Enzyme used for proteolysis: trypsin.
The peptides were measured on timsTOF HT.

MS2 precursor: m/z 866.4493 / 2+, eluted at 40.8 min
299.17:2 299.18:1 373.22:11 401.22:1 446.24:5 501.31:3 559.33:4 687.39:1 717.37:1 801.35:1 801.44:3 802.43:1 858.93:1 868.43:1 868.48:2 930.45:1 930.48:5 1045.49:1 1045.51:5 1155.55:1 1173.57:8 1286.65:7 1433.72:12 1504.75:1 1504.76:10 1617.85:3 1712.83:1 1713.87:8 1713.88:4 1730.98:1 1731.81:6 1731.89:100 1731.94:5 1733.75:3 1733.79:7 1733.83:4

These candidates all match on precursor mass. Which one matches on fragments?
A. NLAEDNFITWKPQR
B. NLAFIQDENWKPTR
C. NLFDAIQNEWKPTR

B
Matching the b and y ions to the spectrum gives 5 for A, 16 for B and 7 for C.

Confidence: 0.99
Matched peaks:
b3: 299.17
y3: 373.22
b4: 446.24
y4: 501.31
b5: 559.33
b6: 687.39
y11 2+: 717.37
y6: 801.44
y7: 930.48
b9: 1045.49
y8: 1045.51
y9-H2O: 1155.55
y9: 1173.57
y10: 1286.65
y11: 1433.72
y12: 1504.75
y13: 1617.85
prec: 1731.89